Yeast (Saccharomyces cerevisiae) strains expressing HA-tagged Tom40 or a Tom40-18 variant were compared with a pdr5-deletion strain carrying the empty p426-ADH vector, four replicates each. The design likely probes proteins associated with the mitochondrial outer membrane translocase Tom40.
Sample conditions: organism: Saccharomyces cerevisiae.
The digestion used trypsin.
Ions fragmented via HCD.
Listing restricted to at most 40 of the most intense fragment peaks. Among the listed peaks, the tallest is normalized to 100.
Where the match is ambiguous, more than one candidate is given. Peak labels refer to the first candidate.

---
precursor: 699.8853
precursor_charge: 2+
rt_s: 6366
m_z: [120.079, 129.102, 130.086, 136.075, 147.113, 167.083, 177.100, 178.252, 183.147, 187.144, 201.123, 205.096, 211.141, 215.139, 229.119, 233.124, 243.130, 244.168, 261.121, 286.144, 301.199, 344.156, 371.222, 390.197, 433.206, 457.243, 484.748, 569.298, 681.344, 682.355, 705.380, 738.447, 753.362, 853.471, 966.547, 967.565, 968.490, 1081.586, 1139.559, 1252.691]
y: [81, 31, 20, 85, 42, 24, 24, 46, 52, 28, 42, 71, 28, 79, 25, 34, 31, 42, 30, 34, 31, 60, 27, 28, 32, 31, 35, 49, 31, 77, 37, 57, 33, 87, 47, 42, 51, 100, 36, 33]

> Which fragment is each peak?
147.113 -> y1+ +K, 738.447 -> y6+, 853.471 -> y7+ +D, 966.547 -> y8+ +L, 1081.586 -> y9+ +D, 205.096 -> b2+ +FG, 433.206 -> b4+ +LD, 1139.559 -> b10+, 129.102 -> y1-H2O+, 130.086 -> y1-NH3+, 177.100 -> a2+, 120.079 -> F immonium

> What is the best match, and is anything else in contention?
FGLDLDLDHLLK 0.99

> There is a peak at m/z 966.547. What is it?
Identity of m/z 966.547: y8+ - the last 8 residues (LDLDHLLK), charge 1+.

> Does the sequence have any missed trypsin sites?
The peptide contains none.

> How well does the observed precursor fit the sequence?
Taking 699.8850 as the calculated m/z, the error equals +0.4 ppm.

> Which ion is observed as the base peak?
That's y9+ at m/z 1081.586, in other words the last 9 residues (DLDLDHLLK), charge 1+.